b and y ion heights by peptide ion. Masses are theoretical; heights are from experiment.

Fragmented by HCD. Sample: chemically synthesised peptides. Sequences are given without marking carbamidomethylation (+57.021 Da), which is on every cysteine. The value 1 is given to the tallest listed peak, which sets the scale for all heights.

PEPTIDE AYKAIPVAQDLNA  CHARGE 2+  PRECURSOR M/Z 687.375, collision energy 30
#1 [204.098:0.33] <y2>
#2 [235.108:0.04] <b2>
#3 [317.182:0.06] <y3>
#4 [322.692:0.03] <b6++>
#5 [363.203:0.12] <b3>
#6 [372.226:0.01] <b7++>
#7 [407.745:0.03] <b8++>
#8 [432.209:0.03] <y4>
#9 [434.240:0.63] <b4>
#10 [529.287:0.12] <b10++>
#11 [547.324:1.00] <b5>
#12 [560.267:0.06] <y5>
#13 [631.305:0.06] <y6>
#14 [644.377:0.03] <b6>
#15 [730.373:0.01] <y7>
#16 [743.445:0.24] <b7>
#17 [814.482:0.13] <b8>
#18 [827.426:0.48] <y8>
#19 [940.510:0.03] <y9>
#20 [942.541:0.06] <b9>
#21 [1057.568:0.26] <b10>
#22 [1139.642:0.01] <y11>
#23 [1170.652:0.09] <b11>

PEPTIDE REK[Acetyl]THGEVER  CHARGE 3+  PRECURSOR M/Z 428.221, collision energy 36
#1 [175.119:0.36] <y1>
#2 [228.632:0.03] <b3++>
#3 [286.151:0.13] <b2>
#4 [304.162:0.11] <y2>
#5 [347.685:0.14] <b5++>
#6 [363.680:0.20] <y6++>
#7 [376.196:0.14] <b6++>
#8 [403.230:0.18] <y3>
#9 [440.717:0.22] <b7++>
#10 [456.257:0.20] <b3>
#11 [490.251:0.04] <b8++>
#12 [532.273:0.13] <y4>
#13 [557.304:0.29] <b4>
#14 [589.294:1.00] <y5>
#15 [726.353:0.11] <y6>

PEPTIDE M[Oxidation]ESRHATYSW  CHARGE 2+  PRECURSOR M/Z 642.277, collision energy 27
#1 [205.097:0.39] <y1>
#2 [277.085:0.06] <b2>
#3 [292.129:0.79] <y2>
#4 [329.142:0.05] <b5++>
#5 [364.117:0.01] <b3>
#6 [364.661:0.14] <b6++>
#7 [415.185:0.58] <b7++>
#8 [455.193:0.14] <y3>
#9 [496.716:0.55] <b8++>
#10 [504.238:0.05] <y8++>
#11 [520.218:0.10] <b4>
#12 [540.232:1.00] <b9++>
#13 [556.240:0.07] <y4>
#14 [568.760:0.01] <y9++>
#15 [627.277:0.03] <y5>
#16 [657.277:0.18] <b5>
#17 [728.314:0.32] <b6>
#18 [764.336:0.04] <y6>
#19 [829.362:0.39] <b7>
#20 [920.437:0.03] <y7>
#21 [992.425:0.38] <b8>
#22 [1007.469:0.12] <y8>
#23 [1079.458:0.16] <b9>
#24 [1136.512:0.03] <y9>

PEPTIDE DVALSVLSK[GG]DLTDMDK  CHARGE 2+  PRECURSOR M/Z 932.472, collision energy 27
#1 [147.113:0.12] <y1>
#2 [215.103:0.24] <b2>
#3 [262.140:0.15] <y2>
#4 [286.140:0.73] <b3>
#5 [393.180:0.11] <y3>
#6 [399.224:0.22] <b4>
#7 [486.256:0.17] <b5>
#8 [508.207:0.13] <y4>
#9 [585.324:0.10] <b6>
#10 [609.255:0.22] <y5>
#11 [733.364:0.13] <y12++>
#12 [789.906:0.25] <y13++>
#13 [825.424:0.36] <y14++>
#14 [837.366:0.23] <y7>
#15 [874.959:0.18] <y15++>
#16 [1079.504:0.22] <y8>
#17 [1166.536:1.00] <y9>
#18 [1279.620:0.82] <y10>
#19 [1378.688:0.42] <y11>
#20 [1465.720:0.75] <y12>

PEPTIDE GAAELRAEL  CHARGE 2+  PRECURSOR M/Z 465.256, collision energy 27
#1 [129.066:0.42] <b2>
#2 [132.102:0.24] <y1>
#3 [200.103:0.25] <b3>
#4 [329.146:0.08] <b4>
#5 [365.708:0.02] <y6++>
#6 [399.709:0.03] <b8++>
#7 [401.227:0.10] <y7++>
#8 [488.283:0.26] <y4>
#9 [598.331:0.09] <b6>
#10 [601.367:0.93] <y5>
#11 [669.368:0.08] <b7>
#12 [730.409:0.92] <y6>
#13 [798.410:0.30] <b8>
#14 [801.446:1.00] <y7>

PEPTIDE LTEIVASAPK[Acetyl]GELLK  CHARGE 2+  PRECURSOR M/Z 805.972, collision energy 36
#1 [147.113:0.06] <y1>
#2 [215.139:0.35] <b2>
#3 [260.197:0.07] <y2>
#4 [344.182:0.72] <b3>
#5 [373.281:0.08] <y3>
#6 [413.755:0.02] <y7++>
#7 [457.266:0.11] <b4>
#8 [502.324:0.05] <y4>
#9 [559.345:0.26] <y5>
#10 [729.451:0.06] <y6>
#11 [826.503:1.00] <y7>
#12 [897.540:0.26] <y8>
#13 [984.572:0.34] <y9>
#14 [1055.609:0.53] <y10>
#15 [1154.678:0.35] <y11>
#16 [1267.762:0.05] <y12>